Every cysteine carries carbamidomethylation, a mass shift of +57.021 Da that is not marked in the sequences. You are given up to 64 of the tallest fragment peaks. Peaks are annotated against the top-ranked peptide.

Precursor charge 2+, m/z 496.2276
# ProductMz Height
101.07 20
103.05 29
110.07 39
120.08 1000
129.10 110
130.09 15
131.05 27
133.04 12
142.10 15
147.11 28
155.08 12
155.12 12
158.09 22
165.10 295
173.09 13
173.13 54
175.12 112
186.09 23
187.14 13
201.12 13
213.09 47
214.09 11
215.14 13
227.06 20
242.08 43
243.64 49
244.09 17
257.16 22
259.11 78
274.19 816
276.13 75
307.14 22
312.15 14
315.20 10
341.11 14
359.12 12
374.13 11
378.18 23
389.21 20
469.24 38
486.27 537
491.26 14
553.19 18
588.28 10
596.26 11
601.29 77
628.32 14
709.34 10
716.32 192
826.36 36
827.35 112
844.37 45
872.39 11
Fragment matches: {"imm. Q": 101.07, "imm. F": 120.08, "y1-NH3": 158.09, "y1": 175.12, "internal-DP": 213.09, "y4^2+": 243.64, "internal-QD": 244.09, "y2-NH3": 257.16, "b2-NH3": 259.11, "y2": 274.19, "b2": 276.13, "internal-PDV": 312.15, "internal-QDD": 359.12, "b3-NH3": 374.13, "y3": 389.21, "y4-NH3": 469.24, "y4": 486.27, "y5": 601.29, "y6": 716.32, "y7-H2O": 826.36, "y7-NH3": 827.35, "y7": 844.37}
Assignment: FQDDPDVR
P(correct): 99%
PTMs: none
Elemental formula: C42H62N12O16
Calculated mass: 990.4407 Da
Matched intensity: 78%
Bonds covered: 7 of 7
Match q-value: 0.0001
Order taken from the database: none

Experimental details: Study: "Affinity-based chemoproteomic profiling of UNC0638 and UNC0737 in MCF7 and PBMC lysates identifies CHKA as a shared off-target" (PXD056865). The analysed material came from Homo sapiens. Sample details: strain: peripheral blood mononuclear cells; material: whole cell lysate; extract: affinity pull-down on immobilised UNC0965 (biotinylated UNC0638). Digestion was done with trypsin. The instrument was Q Exactive. Fragment peaks have been charge-reduced to 1+ wherever their charge could be determined.